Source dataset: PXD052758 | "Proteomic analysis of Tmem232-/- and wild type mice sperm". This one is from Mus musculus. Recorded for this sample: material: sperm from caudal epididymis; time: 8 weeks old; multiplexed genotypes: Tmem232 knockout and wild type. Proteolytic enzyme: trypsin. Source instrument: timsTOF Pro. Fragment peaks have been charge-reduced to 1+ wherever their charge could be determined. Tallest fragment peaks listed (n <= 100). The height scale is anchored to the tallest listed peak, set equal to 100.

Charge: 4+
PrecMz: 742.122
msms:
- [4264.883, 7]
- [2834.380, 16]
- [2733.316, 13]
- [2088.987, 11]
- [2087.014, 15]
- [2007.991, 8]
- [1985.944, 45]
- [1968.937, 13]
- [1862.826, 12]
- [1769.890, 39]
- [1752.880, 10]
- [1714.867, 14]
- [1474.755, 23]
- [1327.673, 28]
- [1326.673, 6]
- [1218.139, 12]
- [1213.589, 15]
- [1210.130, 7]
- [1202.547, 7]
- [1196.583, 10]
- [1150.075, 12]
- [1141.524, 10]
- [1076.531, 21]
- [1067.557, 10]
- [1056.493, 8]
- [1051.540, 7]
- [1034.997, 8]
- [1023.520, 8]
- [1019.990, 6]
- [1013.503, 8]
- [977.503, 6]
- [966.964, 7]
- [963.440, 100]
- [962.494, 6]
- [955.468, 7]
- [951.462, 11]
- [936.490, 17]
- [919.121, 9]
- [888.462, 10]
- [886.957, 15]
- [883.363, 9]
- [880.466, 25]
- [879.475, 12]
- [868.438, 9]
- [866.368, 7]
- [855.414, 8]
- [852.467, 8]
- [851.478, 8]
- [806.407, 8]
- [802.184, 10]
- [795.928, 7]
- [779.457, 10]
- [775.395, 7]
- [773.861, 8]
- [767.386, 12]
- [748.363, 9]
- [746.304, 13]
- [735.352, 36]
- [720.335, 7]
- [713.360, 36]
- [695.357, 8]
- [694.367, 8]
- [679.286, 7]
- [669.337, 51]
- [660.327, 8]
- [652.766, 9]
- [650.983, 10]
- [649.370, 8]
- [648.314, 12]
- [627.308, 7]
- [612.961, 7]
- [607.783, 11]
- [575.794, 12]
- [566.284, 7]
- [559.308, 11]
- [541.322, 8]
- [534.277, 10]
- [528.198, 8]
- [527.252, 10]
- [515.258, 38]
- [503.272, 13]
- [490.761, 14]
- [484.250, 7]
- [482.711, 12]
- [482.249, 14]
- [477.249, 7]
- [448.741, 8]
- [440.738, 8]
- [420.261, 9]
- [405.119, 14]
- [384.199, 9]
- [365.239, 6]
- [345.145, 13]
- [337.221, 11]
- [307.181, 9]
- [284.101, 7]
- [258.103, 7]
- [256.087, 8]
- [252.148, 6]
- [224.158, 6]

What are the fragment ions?
b9++ at 490.761, b4 at 515.258, b10++ at 534.277, b12++ at 627.308, y6 at 648.314, b6 at 669.337, y13++ at 713.360, y7 at 735.352, b7-H2O at 748.363, y14++ at 806.407, a8 at 851.478, b8 at 879.475, b17-H2O++ at 936.490, y26+++ at 951.462, b9-H2O at 962.494, y9 at 963.440, y19-H2O++ at 1034.997, b10 at 1067.557, y10 at 1076.531, b11 at 1196.583, y11 at 1213.589, y12 at 1326.673, b16 at 1752.880, y16 at 1769.890, y18-NH3 at 1968.937, y18 at 1985.944, y19 at 2087.014, y25-H2O at 2733.316, y26-H2O at 2834.380

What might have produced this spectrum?
LTYHPGPLTSEGTWVIHLPMSSDDIAK [99%]

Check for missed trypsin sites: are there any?
Zero missed sites.